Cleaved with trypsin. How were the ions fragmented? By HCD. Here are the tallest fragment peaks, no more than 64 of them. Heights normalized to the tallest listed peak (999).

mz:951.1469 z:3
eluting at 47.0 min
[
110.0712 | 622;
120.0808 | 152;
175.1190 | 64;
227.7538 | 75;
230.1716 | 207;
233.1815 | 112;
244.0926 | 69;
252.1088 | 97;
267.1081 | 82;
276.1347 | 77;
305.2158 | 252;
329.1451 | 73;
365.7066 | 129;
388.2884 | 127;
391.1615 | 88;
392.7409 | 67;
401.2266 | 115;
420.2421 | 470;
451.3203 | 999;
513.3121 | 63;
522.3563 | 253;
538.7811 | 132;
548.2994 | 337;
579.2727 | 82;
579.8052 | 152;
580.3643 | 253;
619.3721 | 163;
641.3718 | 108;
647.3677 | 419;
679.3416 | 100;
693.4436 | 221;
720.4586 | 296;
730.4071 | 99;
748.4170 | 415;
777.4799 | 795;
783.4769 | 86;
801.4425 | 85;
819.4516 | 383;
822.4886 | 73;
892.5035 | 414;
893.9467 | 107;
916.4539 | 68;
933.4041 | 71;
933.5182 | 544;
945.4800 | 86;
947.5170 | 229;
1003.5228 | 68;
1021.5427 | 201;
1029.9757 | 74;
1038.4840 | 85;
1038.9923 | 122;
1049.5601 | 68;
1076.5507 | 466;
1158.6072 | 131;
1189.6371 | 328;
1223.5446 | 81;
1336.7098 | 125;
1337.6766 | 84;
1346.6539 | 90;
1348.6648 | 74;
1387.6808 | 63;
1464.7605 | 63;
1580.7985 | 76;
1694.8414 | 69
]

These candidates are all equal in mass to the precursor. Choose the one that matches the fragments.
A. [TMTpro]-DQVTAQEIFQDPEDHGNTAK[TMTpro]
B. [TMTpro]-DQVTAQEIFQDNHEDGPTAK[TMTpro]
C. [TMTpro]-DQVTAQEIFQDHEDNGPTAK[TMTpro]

[TMTpro]-DQVTAQEIFQDNHEDGPTAK[TMTpro], labeled B.

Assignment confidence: almost certain, 99%
Marked peaks: 451.3203 (y1), 777.4799 (y5), 110.0712 (immonium H), 420.2421 (b1), 1076.5507 (b7), 647.3677 (b3), 748.4170 (b4), 892.5035 (y6), 819.4516 (b5), 548.2994 (b2), 1189.6371 (b8), 720.4586 (y4), 522.3563 (y2), 305.2158 (whole tag), 947.5170 (b6), 1021.5427 (y7), 619.3721 (a3), 120.0808 (immonium F), 579.8052 (y8++), 1158.6072 (y8), 1336.7098 (b9), 730.4071 (b4-H2O), 252.1088 (int. NH), 391.1615 (int. FQD), 945.4800 (precursor-NH3+++), 801.4425 (b5-H2O), 267.1081 (int. HE), 276.1347 (int. FQ), 329.1451 (int. AQE), 244.0926 (int. QD), 1003.5228 (y7-H2O), 1464.7605 (b10), 1387.6808 (y10)